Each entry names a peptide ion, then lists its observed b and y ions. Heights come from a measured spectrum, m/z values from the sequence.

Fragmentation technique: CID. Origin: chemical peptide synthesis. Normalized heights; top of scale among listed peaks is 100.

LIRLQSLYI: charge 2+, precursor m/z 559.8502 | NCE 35
227.18	2	b2
295.17	63	y2
356.23	1	b6++
383.28	10	b3
408.25	3	y3
412.77	8	b7++
494.30	91	b8++
495.28	43	y4
496.36	7	b4
503.31	3	y8++
623.34	2	y5
624.42	32	b5
711.45	9	b6
736.42	6	y6
824.54	100	b7
892.53	9	y7
987.60	33	b8
1005.61	1	y8

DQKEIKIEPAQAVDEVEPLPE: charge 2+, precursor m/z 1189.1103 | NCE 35
358.20	2	y3
372.19	1	b3
455.25	26	y4
501.23	11	b4
584.29	12	y5
614.31	17	b5
676.36	4	b12++
683.36	9	y6
742.41	10	b6
783.41	5	b14++
812.40	10	y7
855.49	44	b7
882.46	3	y16++
897.47	14	b16++
927.43	9	y8
939.00	7	y17++
961.99	22	b17++
984.54	95	b8
1003.52	2	y18++
1010.52	22	b18++
1026.50	5	y9
1067.06	100	b19++
1067.57	72	y19++
1081.59	7	b9
1097.54	9	y10
1115.58	27	b20++
1131.60	93	y20++
1152.63	18	b10
1225.59	3	y11
1280.68	23	b11
1296.63	4	y12
1351.72	13	b12
1393.68	69	y13
1450.79	33	b13
1522.73	21	y14
1565.82	51	b14
1635.81	7	y15
1694.86	12	b15
1763.91	18	y16
1793.93	34	b16
1876.99	9	y17
1922.97	82	b17

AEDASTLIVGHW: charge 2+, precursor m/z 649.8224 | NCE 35
201.09	10	b2
205.10	8	y1
316.11	21	b3
342.16	18	y2
387.15	22	b4
399.18	82	y3
413.23	1	y7++
474.18	12	b5
492.27	1	y9++
498.25	100	y4
547.78	19	b11++
549.78	4	y10++
575.23	10	b6
611.33	84	y5
614.30	3	y11++
688.31	25	b7
724.41	39	y6
801.40	45	b8
825.46	39	y7
900.47	44	b9
912.49	52	y8
957.49	8	b10
983.53	14	y9
1094.55	39	b11
1098.56	43	y10
1227.60	1	y11

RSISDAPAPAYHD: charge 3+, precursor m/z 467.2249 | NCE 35
134.04	1	y1
136.06	1	y2++
179.12	1	b3++
244.14	1	b2
253.11	1	y4++
271.10	1	y2
280.15	1	b5++
301.63	50	y5++
315.66	13	b6++
337.15	1	y6++
357.22	3	b3
364.19	37	b7++
385.68	100	y7++
399.71	52	b8++
421.20	6	y8++
434.17	2	y3
444.26	3	b4
448.24	8	b9++
483.75	2	b10++
505.20	3	y4
522.23	1	y10++
559.28	12	b5
578.77	2	y11++
602.26	71	y5
622.28	1	y12++
630.32	53	b6
633.81	4	b12++
673.29	8	y6
727.37	1	b7
770.35	15	y7
798.41	15	b8
841.38	1	y8
895.46	1	b9
1129.56	1	b11